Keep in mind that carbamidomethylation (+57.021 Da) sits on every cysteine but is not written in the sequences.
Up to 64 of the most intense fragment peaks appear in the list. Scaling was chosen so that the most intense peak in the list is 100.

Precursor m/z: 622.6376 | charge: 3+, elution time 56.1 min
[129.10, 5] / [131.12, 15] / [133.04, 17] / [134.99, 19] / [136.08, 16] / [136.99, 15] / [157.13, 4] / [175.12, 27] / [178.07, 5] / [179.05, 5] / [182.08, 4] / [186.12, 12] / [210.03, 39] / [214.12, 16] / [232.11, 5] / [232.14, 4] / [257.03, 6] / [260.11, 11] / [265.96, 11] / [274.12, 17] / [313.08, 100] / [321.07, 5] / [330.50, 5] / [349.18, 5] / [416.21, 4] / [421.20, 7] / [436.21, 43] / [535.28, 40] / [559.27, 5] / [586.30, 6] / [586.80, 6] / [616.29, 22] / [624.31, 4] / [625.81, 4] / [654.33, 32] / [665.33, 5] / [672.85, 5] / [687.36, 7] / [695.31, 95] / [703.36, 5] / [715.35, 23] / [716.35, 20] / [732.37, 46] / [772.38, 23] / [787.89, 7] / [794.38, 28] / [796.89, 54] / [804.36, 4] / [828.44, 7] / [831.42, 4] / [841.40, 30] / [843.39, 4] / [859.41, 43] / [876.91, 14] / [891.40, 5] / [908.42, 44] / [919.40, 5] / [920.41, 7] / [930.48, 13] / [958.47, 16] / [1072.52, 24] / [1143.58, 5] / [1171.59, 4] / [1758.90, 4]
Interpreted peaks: 133.04 imm C(cam), 175.12 y1, 186.12 int(VN-CO), 214.12 int(VN), 232.11 int(VC-CO), 260.11 int(VC), 274.12 int(LC), 349.18 y3, 421.20 b8-H2O 2+, 436.21 y4, 535.28 y5, 559.27 b4, 586.30 b11 2+, 586.80 b11 2+ 13C, 616.29 b5, 625.81 y12 2+, 654.33 y13 2+, 687.36 a6, 695.31 y6, 715.35 b6, 772.38 b7, 794.38 y7, 831.42 a8, 841.40 b8-H2O, 859.41 b8, 891.40 y8-NH3, 908.42 y8, 930.48 a9, 958.47 b9, 1072.52 b10, 1171.59 b11
Ranking:
1. RLCEGVGSVNVCVSSSR: 99%
Molecular formula: C73H128N26O27S2 | Monoisotopic mass: 1864.8884 Da | Bond coverage: 12 of 16 | Peptide ends: one end was not made by the enzyme | Stretches of unproven order: R1-E4

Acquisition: Source organism: Homo sapiens. Sample details: material: hair. The digesting enzyme was trypsin. Note that the data were acquired on Q Exactive with HCD fragmentation.